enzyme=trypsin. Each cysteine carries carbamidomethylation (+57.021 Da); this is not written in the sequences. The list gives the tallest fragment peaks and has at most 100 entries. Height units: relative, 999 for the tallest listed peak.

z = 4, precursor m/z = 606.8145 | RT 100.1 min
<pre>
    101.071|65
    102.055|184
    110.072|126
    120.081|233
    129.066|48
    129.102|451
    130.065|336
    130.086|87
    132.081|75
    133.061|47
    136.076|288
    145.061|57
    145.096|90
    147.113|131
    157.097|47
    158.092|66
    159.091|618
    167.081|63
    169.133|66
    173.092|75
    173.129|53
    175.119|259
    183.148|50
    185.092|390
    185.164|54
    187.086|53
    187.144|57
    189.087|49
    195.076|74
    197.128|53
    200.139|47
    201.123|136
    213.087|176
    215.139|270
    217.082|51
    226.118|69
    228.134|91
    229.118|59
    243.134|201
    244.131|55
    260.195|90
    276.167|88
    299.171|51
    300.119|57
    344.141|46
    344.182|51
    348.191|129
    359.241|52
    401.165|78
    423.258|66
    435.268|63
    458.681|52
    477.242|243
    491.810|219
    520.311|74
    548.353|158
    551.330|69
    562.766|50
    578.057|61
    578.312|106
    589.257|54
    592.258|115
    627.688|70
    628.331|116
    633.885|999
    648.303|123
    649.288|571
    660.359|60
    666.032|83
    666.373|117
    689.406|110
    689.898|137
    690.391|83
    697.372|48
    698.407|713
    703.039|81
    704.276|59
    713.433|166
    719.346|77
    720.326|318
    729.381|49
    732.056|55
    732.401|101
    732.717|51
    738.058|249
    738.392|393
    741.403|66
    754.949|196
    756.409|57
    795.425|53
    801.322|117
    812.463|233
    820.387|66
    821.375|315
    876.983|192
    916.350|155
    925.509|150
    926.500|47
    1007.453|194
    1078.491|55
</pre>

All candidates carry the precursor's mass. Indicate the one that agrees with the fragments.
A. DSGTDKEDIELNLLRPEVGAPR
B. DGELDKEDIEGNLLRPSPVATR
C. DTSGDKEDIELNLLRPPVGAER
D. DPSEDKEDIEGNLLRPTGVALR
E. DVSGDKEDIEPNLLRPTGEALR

DPSEDKEDIEGNLLRPTGVALR (D). Count the b and y ions that match: 3 for A, 2 for B, 3 for C, 20 for D and 2 for E.

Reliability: near certain
Assigned peaks:
633.885 → y12++
698.407 → y13++
738.392 → y20+++ isotope
185.092 → a2+
175.119 → y1+
738.058 → y20+++
812.463 → y15++
491.810 → y9++
754.949 → y14++
876.983 → y16++
102.055 → E immonium
213.087 → b2+
713.433 → y7+
548.353 → y10++
916.350 → b8+
689.898 → y13-NH3++
801.322 → b7+
689.406 → y13-H2O++
578.312 → y21++++ isotope
228.134 → internal GVA
666.032 → y18+++
401.165 → b7++
195.076 → b2-H2O+
627.688 → y17+++
158.092 → y1-NH3+
435.268 → y8++
578.057 → y21++++
300.119 → b3+
458.681 → b8++
359.241 → y3+